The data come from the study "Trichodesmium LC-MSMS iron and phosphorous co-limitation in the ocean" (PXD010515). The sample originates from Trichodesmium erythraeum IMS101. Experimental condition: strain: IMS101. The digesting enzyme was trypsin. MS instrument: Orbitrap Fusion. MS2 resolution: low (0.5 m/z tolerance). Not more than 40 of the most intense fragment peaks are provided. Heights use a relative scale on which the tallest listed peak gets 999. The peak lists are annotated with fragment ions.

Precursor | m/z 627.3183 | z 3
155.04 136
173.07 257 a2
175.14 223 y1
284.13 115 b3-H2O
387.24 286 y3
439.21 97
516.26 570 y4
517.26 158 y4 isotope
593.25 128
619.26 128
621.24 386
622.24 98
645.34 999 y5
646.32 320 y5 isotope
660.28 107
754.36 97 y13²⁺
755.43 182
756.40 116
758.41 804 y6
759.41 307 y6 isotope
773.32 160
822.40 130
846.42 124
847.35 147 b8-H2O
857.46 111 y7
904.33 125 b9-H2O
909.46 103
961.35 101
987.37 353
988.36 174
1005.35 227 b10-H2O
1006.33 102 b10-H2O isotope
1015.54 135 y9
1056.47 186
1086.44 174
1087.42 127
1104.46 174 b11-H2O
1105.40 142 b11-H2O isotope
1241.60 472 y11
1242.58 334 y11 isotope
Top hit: EATAEHPEGTVIEELVR, confident
PTMs: none
Chemical formula: C80H130N22O30
Calculated mass: 1878.9323 Da
Matched intensity: 67%
Cleavages seen: 9 of 16
Species: Trichodesmium erythraeum
Measured neutral mass: 1878.933 Da
Residues whose order the peaks leave open: E1-A4, E5-H6, P7-E8, G9-T10, L15-V16